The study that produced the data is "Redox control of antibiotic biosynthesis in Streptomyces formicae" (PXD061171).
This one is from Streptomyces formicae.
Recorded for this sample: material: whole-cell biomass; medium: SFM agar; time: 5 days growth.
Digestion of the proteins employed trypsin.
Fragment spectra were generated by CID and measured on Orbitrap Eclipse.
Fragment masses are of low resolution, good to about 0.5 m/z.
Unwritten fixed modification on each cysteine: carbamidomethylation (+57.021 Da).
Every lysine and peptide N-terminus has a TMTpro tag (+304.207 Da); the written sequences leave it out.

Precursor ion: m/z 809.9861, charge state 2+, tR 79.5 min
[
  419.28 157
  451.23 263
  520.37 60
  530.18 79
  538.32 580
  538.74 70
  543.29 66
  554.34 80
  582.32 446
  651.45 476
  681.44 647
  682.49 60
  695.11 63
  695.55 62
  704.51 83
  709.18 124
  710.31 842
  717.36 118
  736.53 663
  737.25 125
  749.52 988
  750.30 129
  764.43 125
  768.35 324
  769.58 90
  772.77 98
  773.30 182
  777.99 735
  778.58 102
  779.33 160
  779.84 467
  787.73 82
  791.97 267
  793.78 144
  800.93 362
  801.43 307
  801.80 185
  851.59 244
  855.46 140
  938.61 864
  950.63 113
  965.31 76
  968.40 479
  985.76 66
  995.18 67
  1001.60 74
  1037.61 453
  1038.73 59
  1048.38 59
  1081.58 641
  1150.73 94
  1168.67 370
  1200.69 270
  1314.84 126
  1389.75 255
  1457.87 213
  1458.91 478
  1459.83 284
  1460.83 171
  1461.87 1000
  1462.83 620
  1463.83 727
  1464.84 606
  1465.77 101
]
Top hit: NYVSSLLSK [99%]
Chemical formula: C61[13C]14H125N13[15N]4O21
Calculated mass: 1617.9587 Da
Precursor mass error: -0.7 ppm
Bonds covered: 8 of 8
Residues whose order the peaks leave open: none
Fragment matches: 419.28: b1 | 451.23: y1 | 520.37: y2-H2O | 538.32: y2 | 554.34: a2 | 582.32: b2 | 651.45: y3 | 681.44: b3 | 682.49: b3 iso1 | 764.43: y4 | 768.35: b4 | 800.93: parent-H2O^2 | 851.59: y5 | 855.46: b5 | 938.61: y6 | 968.40: b6 | 1037.61: y7 | 1038.73: y7 iso1 | 1081.58: b7 | 1168.67: b8 | 1200.69: y8